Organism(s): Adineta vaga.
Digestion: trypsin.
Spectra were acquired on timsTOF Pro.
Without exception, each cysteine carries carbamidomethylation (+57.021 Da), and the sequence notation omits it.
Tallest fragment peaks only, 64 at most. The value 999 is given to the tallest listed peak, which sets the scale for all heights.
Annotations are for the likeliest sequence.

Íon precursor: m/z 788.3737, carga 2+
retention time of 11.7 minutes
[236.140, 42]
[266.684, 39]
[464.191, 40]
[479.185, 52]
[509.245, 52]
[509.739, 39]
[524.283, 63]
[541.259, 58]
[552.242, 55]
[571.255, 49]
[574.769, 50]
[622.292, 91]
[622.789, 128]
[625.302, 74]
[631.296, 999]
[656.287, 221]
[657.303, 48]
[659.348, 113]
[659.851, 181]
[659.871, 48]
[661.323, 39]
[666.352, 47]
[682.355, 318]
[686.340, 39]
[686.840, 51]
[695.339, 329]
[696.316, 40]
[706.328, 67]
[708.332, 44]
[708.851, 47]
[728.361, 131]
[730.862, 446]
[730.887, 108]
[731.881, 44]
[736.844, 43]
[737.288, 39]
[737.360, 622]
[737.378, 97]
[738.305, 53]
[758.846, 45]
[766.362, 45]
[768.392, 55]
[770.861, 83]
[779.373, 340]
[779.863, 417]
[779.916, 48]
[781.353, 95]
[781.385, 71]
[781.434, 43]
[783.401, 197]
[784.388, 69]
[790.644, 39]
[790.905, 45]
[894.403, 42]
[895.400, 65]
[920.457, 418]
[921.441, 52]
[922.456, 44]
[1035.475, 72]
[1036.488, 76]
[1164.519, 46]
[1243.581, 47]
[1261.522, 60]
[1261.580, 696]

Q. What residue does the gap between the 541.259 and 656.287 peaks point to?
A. For a gap of 115.028, the match is aspartate (D), with residue mass 115.027.

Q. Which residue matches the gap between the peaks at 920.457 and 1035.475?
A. Delta = 115.018; match: aspartate (D) (residue mass 115.027).

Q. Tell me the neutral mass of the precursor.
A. 1574.733 Da, which is the difference m/z − 1.00728 multiplied by 2.

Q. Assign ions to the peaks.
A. y4 at 524.283, y6 at 682.355, y7 at 783.401, y8 at 920.457, y9 at 1035.475, y10 at 1164.519, y11 at 1261.580, y11 2+ at 631.296, y12 2+ at 695.339, y13 2+ at 730.862, b5 at 541.259, b6 at 656.287, b8 at 894.403, y7-NH3 at 766.362, y9-H2O 2+ at 509.245, y9-NH3 2+ at 509.739, y11-H2O at 1243.581, y11-H2O 2+ at 622.292, y11-NH3 2+ at 622.789, y12-H2O 2+ at 686.340, y12-NH3 2+ at 686.840, parent-H2O 2+ at 779.373, parent-NH3 2+ at 779.863, internal PEDH at 479.185

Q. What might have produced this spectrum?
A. DAKPEDHTGTYSVR - 99%